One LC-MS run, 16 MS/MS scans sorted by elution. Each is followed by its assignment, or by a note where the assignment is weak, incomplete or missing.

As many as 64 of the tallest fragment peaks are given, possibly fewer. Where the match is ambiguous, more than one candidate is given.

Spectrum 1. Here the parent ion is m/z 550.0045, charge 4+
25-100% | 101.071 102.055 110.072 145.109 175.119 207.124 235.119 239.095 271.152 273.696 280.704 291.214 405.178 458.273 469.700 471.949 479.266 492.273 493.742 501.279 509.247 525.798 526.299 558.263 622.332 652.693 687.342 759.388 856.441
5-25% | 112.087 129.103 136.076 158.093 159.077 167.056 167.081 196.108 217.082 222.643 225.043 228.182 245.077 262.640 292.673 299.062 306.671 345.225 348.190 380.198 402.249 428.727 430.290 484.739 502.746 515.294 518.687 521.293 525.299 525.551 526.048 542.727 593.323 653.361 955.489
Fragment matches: 175.119 (y1) | 509.247 (y4) | 622.332 (y5) | 759.388 (y6) | 380.198 (y6 2+) | 856.441 (y7) | 428.727 (y7 2+) | 542.727 (b9 2+) | 158.093 (y1-NH3) | 271.152 (b4-H3PO4 2+) | 306.671 (b5-H3PO4 2+) | 493.742 (b9-H3PO4 2+) | 558.263 (b10-H3PO4 2+) | 101.071 (Imm-Q) | 102.055 (Imm-E) | 110.072 (Imm-H) | 112.087 (Imm-R-NH3) | 136.076 (Imm-Y) | 145.109 (whole tag)
Best candidate: (itraq4)-GRNS(ph)ATSADEQPHIGNYR
Confidence: 99%
Monoisotopic mass: 2195.9831 Da
Intensity explained: 43%
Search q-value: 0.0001
Stretches of unproven order: G1-D9, E10-Q11, G15-Y17

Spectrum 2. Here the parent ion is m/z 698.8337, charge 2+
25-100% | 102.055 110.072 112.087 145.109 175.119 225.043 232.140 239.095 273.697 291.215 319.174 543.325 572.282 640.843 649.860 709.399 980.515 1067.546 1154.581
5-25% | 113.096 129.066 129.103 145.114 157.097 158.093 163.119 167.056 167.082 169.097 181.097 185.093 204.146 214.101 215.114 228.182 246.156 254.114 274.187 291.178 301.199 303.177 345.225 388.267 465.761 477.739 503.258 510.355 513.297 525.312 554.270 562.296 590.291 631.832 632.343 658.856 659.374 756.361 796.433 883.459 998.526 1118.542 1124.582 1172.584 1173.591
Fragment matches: 175.119 (y1) | 345.225 (y3) | 543.325 (y5) | 232.140 (b1) | 319.174 (b2) | 503.258 (b4) | 590.291 (b5) | 158.093 (y1-NH3) | 215.114 (y2-NH3) | 525.312 (y5-H2O) | 709.399 (y7-H3PO4) | 796.433 (y8-H3PO4) | 883.459 (y9-H3PO4) | 980.515 (y10-H3PO4) | 572.282 (b5-H2O) | 756.361 (b7-H3PO4) | 1067.546 (b10-H3PO4) | 204.146 (a1) | 291.178 (a2) | 562.296 (a5) | 157.097 (internal SP-CO) | 167.082 (internal SP-H2O) | 185.093 (internal SP) | 112.087 (Imm-R-NH3) | 145.109 (whole tag)
Best candidate: (itraq4)-SSPSSPS(ph)PTLGR
Confidence: 99%
Monoisotopic mass: 1395.6517 Da
Intensity explained: 51%
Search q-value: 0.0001
Stretches of unproven order: P3-S4, P6-S7, P8-T9, L10-G11

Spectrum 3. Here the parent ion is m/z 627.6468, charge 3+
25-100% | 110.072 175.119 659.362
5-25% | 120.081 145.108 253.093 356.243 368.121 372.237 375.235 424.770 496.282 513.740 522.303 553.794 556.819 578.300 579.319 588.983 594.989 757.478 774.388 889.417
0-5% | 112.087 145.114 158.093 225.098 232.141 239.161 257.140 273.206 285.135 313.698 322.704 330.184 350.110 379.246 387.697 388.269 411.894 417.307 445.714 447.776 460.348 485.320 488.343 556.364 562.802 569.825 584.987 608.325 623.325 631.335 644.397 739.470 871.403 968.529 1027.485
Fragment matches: 175.119 (y1) | 375.235 (y3) | 522.303 (y4) | 659.362 (y5) | 330.184 (y5 2+) | 774.388 (y6) | 387.697 (y6 2+) | 889.417 (y7) | 513.740 (y8 2+) | 417.307 (b1) | 488.343 (b2) | 158.093 (y1-NH3) | 871.403 (y7-H2O) | 644.397 (b4-H3PO4) | 322.704 (b4-H3PO4 2+) | 757.478 (b5-H3PO4) | 379.246 (b5-H3PO4 2+) | 447.776 (b6-H3PO4 2+) | 562.802 (b8-H3PO4 2+) | 631.335 (b9-H3PO4 2+) | 460.348 (a2) | 594.989 (precursor-H3PO4 3+) | 225.098 (internal HD-CO) | 253.093 (internal HD) | 257.140 (internal HF-CO) | 285.135 (internal HF) | 350.110 (internal SS(ph)L-H2O) | 368.121 (internal SS(ph)L) | 110.072 (Imm-H) | 112.087 (Imm-R-NH3) | 120.081 (Imm-F) | 145.108 (whole tag)
Best candidate: (itraq4)-K(itraq4)ASS(ph)LHDDHFLSR
Confidence: 55%
Close rivals: (itraq4)-K(itraq4)AS(ph)SLHDDHFLSR, probability 45%
Positional isomers that this scan does not fully resolve.

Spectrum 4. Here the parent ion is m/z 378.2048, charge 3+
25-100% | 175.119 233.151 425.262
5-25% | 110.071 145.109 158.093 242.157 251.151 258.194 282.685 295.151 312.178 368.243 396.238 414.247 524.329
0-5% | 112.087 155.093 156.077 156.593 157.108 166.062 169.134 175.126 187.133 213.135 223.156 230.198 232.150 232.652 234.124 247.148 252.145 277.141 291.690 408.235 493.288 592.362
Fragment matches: 175.119 (y1) | 312.178 (y2) | 156.593 (y2 2+) | 425.262 (y3) | 213.135 (y3 2+) | 524.329 (y4) | 258.194 (b1) | 157.108 (y1-H2O) | 158.093 (y1-NH3) | 295.151 (y2-NH3) | 408.235 (y3-NH3) | 414.247 (b3-H3PO4) | 230.198 (a1) | 223.156 (internal LH-CO) | 251.151 (internal LH) | 110.071 (Imm-H) | 112.087 (Imm-R-NH3) | 145.109 (whole tag)
Best candidate: (itraq4)-LSS(ph)PVLHR
Confidence: 65%
Close rivals: (itraq4)-LS(ph)SPVLHR, probability 35%
Positional isomers that this scan does not fully resolve.

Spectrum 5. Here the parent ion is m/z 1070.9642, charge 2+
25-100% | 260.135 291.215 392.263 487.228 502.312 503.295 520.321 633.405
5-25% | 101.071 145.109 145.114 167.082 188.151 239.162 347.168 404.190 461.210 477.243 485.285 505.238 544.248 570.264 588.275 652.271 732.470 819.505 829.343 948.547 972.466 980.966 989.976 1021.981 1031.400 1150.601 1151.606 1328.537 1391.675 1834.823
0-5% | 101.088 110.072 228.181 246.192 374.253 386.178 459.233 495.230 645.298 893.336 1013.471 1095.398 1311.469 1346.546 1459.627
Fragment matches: 291.215 (y1) | 392.263 (y2) | 520.321 (y3) | 633.405 (y4) | 732.470 (y5) | 819.505 (y6) | 948.547 (y7) | 1150.601 (y9) | 260.135 (b1) | 347.168 (b2) | 404.190 (b3) | 505.238 (b4) | 652.271 (b5) | 374.253 (y2-H2O) | 502.312 (y3-H2O) | 503.295 (y3-NH3) | 1391.675 (y12-H3PO4) | 386.178 (b3-H2O) | 487.228 (b4-H2O) | 588.275 (b5-CH4SO) | 645.298 (b6-CH4SO) | 893.336 (b8-H3PO4) | 1095.398 (b10-H3PO4) | 1311.469 (b12-H3PO4) | 477.243 (a4) | 1021.981 (precursor-H3PO4 2+) | 101.071 (Imm-Q) | 145.109 (whole tag)
Best candidate: (itraq4)-DSGTM(ox)GS(ph)DSDESVIQTK(itraq4)
Confidence: 98%
Monoisotopic mass: 2139.9123 Da
Intensity explained: 73%
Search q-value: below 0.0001
Stretches of unproven order: G6-D8, S9-D10

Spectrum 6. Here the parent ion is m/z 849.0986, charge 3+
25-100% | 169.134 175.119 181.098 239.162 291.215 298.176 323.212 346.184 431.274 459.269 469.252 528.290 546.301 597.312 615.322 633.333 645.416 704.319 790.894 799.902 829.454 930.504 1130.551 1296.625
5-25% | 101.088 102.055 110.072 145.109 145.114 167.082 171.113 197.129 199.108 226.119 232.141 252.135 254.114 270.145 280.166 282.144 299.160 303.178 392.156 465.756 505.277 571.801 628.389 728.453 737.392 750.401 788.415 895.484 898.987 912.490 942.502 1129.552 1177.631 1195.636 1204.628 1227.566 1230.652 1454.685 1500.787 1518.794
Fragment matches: 291.215 (y1) | 645.416 (y4) | 323.212 (y4 2+) | 232.141 (b1) | 346.184 (b2) | 459.269 (b3) | 546.301 (b4) | 633.333 (b5) | 829.454 (b7) | 930.504 (b8) | 628.389 (y4-NH3) | 728.453 (y5-H3PO4) | 1177.631 (y10-H3PO4) | 528.290 (b4-H2O) | 615.322 (b5-H2O) | 912.490 (b8-H2O) | 431.274 (a3) | 169.134 (internal PV-CO) | 171.113 (internal TP-CO) | 181.098 (internal TP-H2O) | 197.129 (internal PV) | 199.108 (internal TP) | 252.135 (internal PTA-H2O) | 270.145 (internal PTA) | 280.166 (internal PVT-H2O) | 298.176 (internal PVT) | 145.109 (whole tag)
Best candidate: (itraq4)-SNISSPVTPTAASSSSTT(ph)PTRK(itraq4)
Confidence: 80%
Close rivals: (itraq4)-SNISSPVTPT(ph)AASSSSTTPTRK(itraq4), probability 5%
Positional isomers that this scan does not fully resolve.

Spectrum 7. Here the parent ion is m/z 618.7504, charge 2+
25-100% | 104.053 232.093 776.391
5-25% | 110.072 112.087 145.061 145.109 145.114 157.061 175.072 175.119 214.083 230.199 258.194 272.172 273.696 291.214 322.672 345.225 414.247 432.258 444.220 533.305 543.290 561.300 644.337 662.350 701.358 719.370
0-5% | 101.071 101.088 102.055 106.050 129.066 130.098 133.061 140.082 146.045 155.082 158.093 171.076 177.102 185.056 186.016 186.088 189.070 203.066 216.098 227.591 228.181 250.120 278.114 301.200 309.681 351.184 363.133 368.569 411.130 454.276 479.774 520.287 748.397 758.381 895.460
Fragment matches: 186.016 (y1) | 258.194 (b1) | 345.225 (b2) | 432.258 (b3) | 561.300 (b4) | 662.350 (b5) | 719.370 (b6) | 776.391 (b7) | 175.072 (y2-H3PO4) | 232.093 (y3-H3PO4) | 363.133 (y4-H3PO4) | 414.247 (b3-H2O) | 543.290 (b4-H2O) | 644.337 (b5-H2O) | 701.358 (b6-H2O) | 758.381 (b7-H2O) | 230.199 (a1) | 533.305 (a4) | 748.397 (a7) | 145.061 (internal GS) | 189.070 (internal GM) | 216.098 (internal TGG) | 102.055 (Imm-E) | 104.053 (Imm-M) | 145.109 (whole tag)
Best candidate: (itraq4)-LSSETGGMGSS(ph)
Confidence: 55%
Close rivals: (itraq4)-LSSETGGMGS(ph)S, probability 45%
Positional isomers that this scan does not fully resolve.

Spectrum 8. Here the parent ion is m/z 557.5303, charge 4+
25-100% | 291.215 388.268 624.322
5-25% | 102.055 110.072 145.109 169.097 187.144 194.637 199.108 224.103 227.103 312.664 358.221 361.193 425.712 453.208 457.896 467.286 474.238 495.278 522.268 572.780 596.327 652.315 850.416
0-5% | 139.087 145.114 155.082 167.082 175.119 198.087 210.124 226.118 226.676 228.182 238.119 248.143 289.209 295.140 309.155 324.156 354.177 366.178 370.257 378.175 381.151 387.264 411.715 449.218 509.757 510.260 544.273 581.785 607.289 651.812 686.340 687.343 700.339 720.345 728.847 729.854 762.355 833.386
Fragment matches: 291.215 (y1) | 388.268 (y2) | 194.637 (y2 2+) | 358.221 (b2) | 495.278 (b3) | 248.143 (b3 2+) | 624.322 (b4) | 312.664 (b4 2+) | 361.193 (b5 2+) | 850.416 (b6) | 425.712 (b6 2+) | 474.238 (b7 2+) | 509.757 (b8 2+) | 581.785 (b10 2+) | 370.257 (y2-H2O) | 833.386 (b6-NH3) | 544.273 (b9-H2O 2+) | 572.780 (b10-H2O 2+) | 651.812 (b12-H3PO4 2+) | 700.339 (b13-H3PO4 2+) | 728.847 (b14-H3PO4 2+) | 467.286 (a3) | 596.327 (a4) | 155.082 (internal PG) | 169.097 (internal PA) | 199.108 (internal EP-CO) | 226.118 (internal PGA) | 227.103 (internal EP) | 324.156 (internal PEP) | 381.151 (internal NHE) | 102.055 (Imm-E) | 110.072 (Imm-H) | 145.109 (whole tag) | 510.260 (b8 2+ isotope) | 652.315 (b12-H3PO4 2+ isotope)
Best candidate: (itraq4)-VNHEPEPASGAS(ph)PGATIPK(itraq4)
Confidence: 55%
Close rivals: (itraq4)-VNHEPEPAS(ph)GASPGATIPK(itraq4), probability 40%
Positional isomers that this scan does not fully resolve.

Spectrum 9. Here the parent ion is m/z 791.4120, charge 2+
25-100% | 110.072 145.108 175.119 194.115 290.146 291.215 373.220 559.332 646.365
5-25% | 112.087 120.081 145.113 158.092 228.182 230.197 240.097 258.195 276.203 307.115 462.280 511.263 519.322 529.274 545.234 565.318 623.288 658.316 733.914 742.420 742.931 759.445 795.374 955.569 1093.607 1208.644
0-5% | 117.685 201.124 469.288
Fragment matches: 291.215 (y1) | 462.280 (y3) | 559.332 (y4) | 646.365 (y5) | 759.445 (y6) | 955.569 (y8) | 258.195 (b1) | 373.220 (b2) | 529.274 (b4-H3PO4) | 230.197 (a1) | 742.420 (precursor-H3PO4 2+) | 201.124 (internal LS) | 145.108 (whole tag)
Best candidate: (itraq4)-LDSS(ph)PVLSPGNK(itraq4)
Confidence: 85%
Close rivals: (itraq4)-LDS(ph)SPVLSPGNK(itraq4), probability 15%
Positional isomers that this scan does not fully resolve.
Monoisotopic mass: 1580.8055 Da
Intensity explained: 49%
Stretches of unproven order: S3-S4, P5-V6, G10-N11

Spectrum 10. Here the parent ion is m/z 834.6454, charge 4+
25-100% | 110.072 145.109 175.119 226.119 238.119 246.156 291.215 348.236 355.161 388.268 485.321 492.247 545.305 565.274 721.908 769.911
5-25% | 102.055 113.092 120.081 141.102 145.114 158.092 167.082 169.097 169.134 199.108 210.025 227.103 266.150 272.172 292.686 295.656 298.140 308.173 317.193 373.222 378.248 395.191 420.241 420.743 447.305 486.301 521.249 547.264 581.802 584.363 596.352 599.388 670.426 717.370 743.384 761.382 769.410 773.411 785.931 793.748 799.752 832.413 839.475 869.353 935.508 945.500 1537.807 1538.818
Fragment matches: 175.119 (y1) | 246.156 (y2) | 545.305 (y5) | 761.382 (y7) | 832.413 (y8) | 945.500 (y9) | 721.908 (y12 2+) | 308.173 (b1) | 158.092 (y1-NH3) | 565.274 (b4-H3PO4) | 102.055 (Imm-E) | 110.072 (Imm-H) | 120.081 (Imm-F) | 145.109 (whole tag)
Best candidate: (itraq4)-YSTS(ph)PVPEHFGSRGS(ph)PQK(itraq4)IATDGIEAR
Confidence: 35%
Close rivals: (itraq4)-YSTS(ph)PVPEHFGS(ph)RGSPQK(itraq4)IATDGIEAR, probability 15%; (itraq4)-YS(ph)TSPVPEHFGSRGS(ph)PQK(itraq4)IATDGIEAR, probability 10%; (itraq4)-YST(ph)SPVPEHFGSRGS(ph)PQK(itraq4)IATDGIEAR, probability 10%
Positional isomers that this scan does not fully resolve.

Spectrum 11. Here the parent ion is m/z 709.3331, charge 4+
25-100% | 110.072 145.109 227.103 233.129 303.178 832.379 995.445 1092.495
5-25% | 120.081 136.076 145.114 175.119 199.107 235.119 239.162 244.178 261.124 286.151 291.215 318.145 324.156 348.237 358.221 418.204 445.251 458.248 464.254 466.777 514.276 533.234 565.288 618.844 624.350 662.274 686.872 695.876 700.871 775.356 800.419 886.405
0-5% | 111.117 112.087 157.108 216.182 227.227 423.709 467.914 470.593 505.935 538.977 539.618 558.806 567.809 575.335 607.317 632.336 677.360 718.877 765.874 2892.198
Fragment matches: 175.119 (y1) | 303.178 (y2) | 418.204 (y3) | 533.234 (y4) | 662.274 (y5) | 775.356 (y6) | 832.379 (y7) | 995.445 (y8) | 1092.495 (y9) | 244.178 (b1) | 358.221 (b3) | 445.251 (b4) | 157.108 (y1-H2O) | 286.151 (y2-NH3) | 514.276 (b5-H3PO4) | 567.809 (b10-H3PO4 2+) | 216.182 (a1) | 199.107 (internal PE-CO) | 227.103 (internal PE) | 233.129 (internal PY-CO) | 235.119 (internal HP) | 261.124 (internal PY) | 318.145 (internal PYG) | 324.156 (internal PEP) | 110.072 (Imm-H) | 112.087 (Imm-R-NH3) | 120.081 (Imm-F) | 136.076 (Imm-Y) | 145.109 (whole tag)
Best candidate: (itraq4)-VGGSS(ph)VDLHRFHPEPYGLEDDQR
Confidence: 95%
Monoisotopic mass: 2833.2943 Da
Intensity explained: 70%
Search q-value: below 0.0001
Stretches of unproven order: S5-E14

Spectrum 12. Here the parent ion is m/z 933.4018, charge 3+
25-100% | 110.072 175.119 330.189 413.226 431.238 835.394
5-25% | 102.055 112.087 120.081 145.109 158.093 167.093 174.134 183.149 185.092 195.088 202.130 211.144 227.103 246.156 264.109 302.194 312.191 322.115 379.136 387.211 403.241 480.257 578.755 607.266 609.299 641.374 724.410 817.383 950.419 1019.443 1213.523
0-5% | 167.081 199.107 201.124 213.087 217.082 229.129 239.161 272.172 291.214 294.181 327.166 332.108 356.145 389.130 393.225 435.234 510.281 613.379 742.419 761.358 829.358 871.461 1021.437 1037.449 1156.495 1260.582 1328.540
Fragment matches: 175.119 (y1) | 246.156 (y2) | 393.225 (y3) | 480.257 (y4) | 609.299 (y5) | 835.394 (y7) | 950.419 (y8) | 202.130 (b1) | 330.189 (b2) | 431.238 (b3) | 641.374 (b5) | 742.419 (b6) | 871.461 (b7) | 158.093 (y1-NH3) | 229.129 (y2-NH3) | 817.383 (y7-H2O) | 1019.443 (y9-H3PO4) | 1156.495 (y10-H3PO4) | 578.755 (y10-H3PO4 2+) | 1213.523 (y11-H3PO4) | 607.266 (y11-H3PO4 2+) | 1328.540 (y12-H3PO4) | 413.226 (b3-H2O) | 510.281 (b4-H2O) | 724.410 (b6-H2O) | 174.134 (a1) | 302.194 (a2) | 403.241 (a3) | 613.379 (a5) | 167.093 (internal GH-CO) | 183.149 (internal PL-CO) | 185.092 (internal DP-CO) | 195.088 (internal GH) | 199.107 (internal TP) | 211.144 (internal PL) | 213.087 (internal DP) | 217.082 (internal SE) | 227.103 (internal PE) | 294.181 (internal TPL-H2O) | 312.191 (internal TPL) | 327.166 (internal QTP) | 332.108 (internal SED) | 356.145 (internal PEE) | 389.130 (internal GSED) | 102.055 (Imm-E) | 110.072 (Imm-H) | 112.087 (Imm-R-NH3) | 120.081 (Imm-F) | 145.109 (whole tag)
Best candidate: (itraq4)-GQTPLTEGSEDLDGHS(ph)DPEESFAR
Confidence: 99%
Monoisotopic mass: 2797.1838 Da
Intensity explained: 88%
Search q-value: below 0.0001
Stretches of unproven order: P4-L5, G8-S16, P18-E19

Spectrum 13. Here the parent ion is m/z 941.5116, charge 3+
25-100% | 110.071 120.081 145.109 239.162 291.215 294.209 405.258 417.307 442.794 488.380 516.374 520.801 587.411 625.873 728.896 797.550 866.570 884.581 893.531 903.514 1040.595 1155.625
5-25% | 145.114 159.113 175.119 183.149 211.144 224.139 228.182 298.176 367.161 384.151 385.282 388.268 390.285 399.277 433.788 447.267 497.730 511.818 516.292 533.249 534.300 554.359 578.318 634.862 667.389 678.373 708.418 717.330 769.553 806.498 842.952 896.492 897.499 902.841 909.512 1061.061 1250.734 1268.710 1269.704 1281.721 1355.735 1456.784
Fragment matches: 291.215 (y1) | 405.258 (y2) | 534.300 (y3) | 806.498 (y4) | 893.531 (y5) | 447.267 (y5 2+) | 1040.595 (y6) | 520.801 (y6 2+) | 1155.625 (y7) | 578.318 (y7 2+) | 1268.710 (y8) | 634.862 (y8 2+) | 1355.735 (y9) | 678.373 (y9 2+) | 1456.784 (y10) | 728.896 (y10 2+) | 842.952 (y12 2+) | 417.307 (b1) | 516.374 (b2) | 587.411 (b3) | 294.209 (b3 2+) | 797.550 (b5) | 399.277 (b5 2+) | 884.581 (b6) | 442.794 (b6 2+) | 516.292 (y3-H2O) | 866.570 (b6-H2O) | 433.788 (b6-H2O 2+) | 488.380 (a2) | 769.553 (a5) | 183.149 (internal PL-CO) | 211.144 (internal PL) | 298.176 (internal PLS) | 120.081 (Imm-F) | 145.109 (whole tag) | 1269.704 (y8 isotope)
Best candidate: (itraq4)-K(itraq4)VAPLSSS(ph)LDTSLDFSK(itraq4)ENK(itraq4)
Confidence: 50%
Close rivals: (itraq4)-K(itraq4)VAPLSS(ph)SLDTSLDFSK(itraq4)ENK(itraq4), probability 45%
Positional isomers that this scan does not fully resolve.

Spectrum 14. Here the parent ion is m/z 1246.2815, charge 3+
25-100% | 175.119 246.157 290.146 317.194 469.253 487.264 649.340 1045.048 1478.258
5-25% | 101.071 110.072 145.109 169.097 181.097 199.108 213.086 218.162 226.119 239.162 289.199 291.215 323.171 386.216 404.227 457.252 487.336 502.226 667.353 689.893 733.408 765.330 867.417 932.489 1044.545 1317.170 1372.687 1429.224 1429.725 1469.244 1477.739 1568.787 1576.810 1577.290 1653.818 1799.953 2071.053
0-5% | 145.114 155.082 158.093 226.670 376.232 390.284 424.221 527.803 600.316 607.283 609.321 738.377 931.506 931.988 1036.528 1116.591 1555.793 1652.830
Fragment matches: 175.119 (y1) | 290.146 (y2) | 502.226 (y4) | 527.803 (y9 2+) | 689.893 (y12 2+) | 733.408 (y13 2+) | 931.988 (y17 2+) | 1044.545 (y19 2+) | 1429.224 (y27 2+) | 1477.739 (y28 2+) | 1576.810 (y30 2+) | 246.157 (b1) | 317.194 (b2) | 404.227 (b3) | 158.093 (y1-NH3) | 2071.053 (y19-NH3) | 1469.244 (y28-NH3 2+) | 487.264 (b4-H3PO4) | 765.330 (b6-H2O) | 218.162 (a1) | 289.199 (a2) | 376.232 (a3) | 181.097 (internal PT-H2O) | 199.108 (internal PT) | 213.086 (internal PD) | 226.119 (internal PQ) | 323.171 (internal PPQ) | 424.221 (internal TPPQ) | 101.071 (Imm-Q) | 145.109 (whole tag) | 1045.048 (y19 2+ isotope) | 1429.725 (y27 2+ isotope)
Best candidate: (itraq4)-TAST(ph)PTPPQTGGSLEPQPNGESPQVAVIIRPDDR
Confidence: 85%
Monoisotopic mass: 3735.8227 Da
Intensity explained: 62%
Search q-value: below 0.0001
Stretches of unproven order: P5-T6, P8-E15, P16-Q17, P18-E21, P23-V25, A26-R30, P31-D32

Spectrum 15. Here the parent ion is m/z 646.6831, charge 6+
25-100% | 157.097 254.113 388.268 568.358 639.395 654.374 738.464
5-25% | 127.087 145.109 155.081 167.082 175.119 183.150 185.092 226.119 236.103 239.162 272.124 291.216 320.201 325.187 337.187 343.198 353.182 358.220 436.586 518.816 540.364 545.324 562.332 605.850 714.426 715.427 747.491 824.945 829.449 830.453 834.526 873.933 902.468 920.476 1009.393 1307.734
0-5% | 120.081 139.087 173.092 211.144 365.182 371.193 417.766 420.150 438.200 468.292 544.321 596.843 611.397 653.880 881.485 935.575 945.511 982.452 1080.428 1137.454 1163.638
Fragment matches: 291.216 (y1) | 388.268 (y2) | 747.491 (y4) | 834.526 (y5) | 417.766 (y5 2+) | 935.575 (y6) | 468.292 (y6 2+) | 518.816 (y7 2+) | 562.332 (y8 2+) | 605.850 (y9 2+) | 1307.734 (y10) | 654.374 (y10 2+) | 436.586 (y10 3+) | 358.220 (b3) | 568.358 (b5) | 639.395 (b6) | 738.464 (b7) | 873.933 (b16 2+) | 596.843 (y9-H2O 2+) | 830.453 (y14-H2O 2+) | 824.945 (b16-H3PO4 2+) | 881.485 (b17-H3PO4 2+) | 945.511 (b19-H3PO4 2+) | 540.364 (a5) | 611.397 (a6) | 127.087 (internal GP-CO) | 155.081 (internal GP) | 157.097 (internal PS-CO) | 167.082 (internal PS-H2O) | 183.150 (internal PL-CO) | 185.092 (internal PS) | 211.144 (internal PL) | 226.119 (internal AGP) | 254.113 (internal PSS-H2O) | 272.124 (internal PSS) | 325.187 (internal GGPL) | 371.193 (internal PSSV) | 544.321 (internal SSK(itraq4)P) | 145.109 (whole tag)
Best candidate: (itraq4)-VGGPLAVLGPSRSS(ph)EDLAGPLPSSVPSSTTSSK(itraq4)PK(itraq4)
Confidence: 30%
Close rivals: (itraq4)-VGGPLAVLGPS(ph)RSSEDLAGPLPSSVPSSTTSSK(itraq4)PK(itraq4), probability 30%; (itraq4)-VGGPLAVLGPSRS(ph)SEDLAGPLPSSVPSSTTSSK(itraq4)PK(itraq4), probability 30%
Positional isomers that this scan does not fully resolve.

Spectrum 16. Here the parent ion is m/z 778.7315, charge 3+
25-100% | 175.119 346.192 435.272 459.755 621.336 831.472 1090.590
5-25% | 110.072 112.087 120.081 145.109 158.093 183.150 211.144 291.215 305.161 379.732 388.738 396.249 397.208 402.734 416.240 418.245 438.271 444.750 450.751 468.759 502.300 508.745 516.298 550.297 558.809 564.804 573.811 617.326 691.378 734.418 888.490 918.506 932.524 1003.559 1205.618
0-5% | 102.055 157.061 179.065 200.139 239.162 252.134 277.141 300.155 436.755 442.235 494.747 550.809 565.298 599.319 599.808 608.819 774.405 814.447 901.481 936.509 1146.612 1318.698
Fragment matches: 175.119 (y1) | 435.272 (y3) | 550.297 (y4) | 621.336 (y5) | 734.418 (y6) | 831.472 (y7) | 416.240 (y7 2+) | 932.524 (y8) | 1003.559 (y9) | 1090.590 (y10) | 1205.618 (y11) | 1318.698 (y12) | 438.271 (b2) | 508.745 (b7 2+) | 158.093 (y1-NH3) | 305.161 (y2-NH3) | 418.245 (y3-NH3) | 814.447 (y7-NH3) | 691.378 (b5-H3PO4) | 346.192 (b5-H3PO4 2+) | 402.734 (b6-H3PO4 2+) | 918.506 (b7-H3PO4) | 459.755 (b7-H3PO4 2+) | 516.298 (b8-H3PO4 2+) | 1146.612 (b9-H3PO4) | 573.811 (b9-H3PO4 2+) | 617.326 (b10-H3PO4 2+) | 183.150 (internal PI-CO) | 211.144 (internal PI) | 300.155 (internal IAD) | 397.208 (internal PIAD) | 110.072 (Imm-H) | 112.087 (Imm-R-NH3) | 120.081 (Imm-F) | 145.109 (whole tag)
Best candidate: (itraq4)-HRPSS(ph)LNLDSATPIADLFR
Confidence: 75%
Close rivals: (itraq4)-HRPS(ph)SLNLDSATPIADLFR, probability 20%
Positional isomers that this scan does not fully resolve.

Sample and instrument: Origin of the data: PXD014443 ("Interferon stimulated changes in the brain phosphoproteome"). This sample is of Mus musculus origin. Recorded for this sample: material: primary astrocytes; extract: singly phosphorylated peptides; fraction: 2. enzyme=trypsin. What were the spectra measured on? Q Exactive.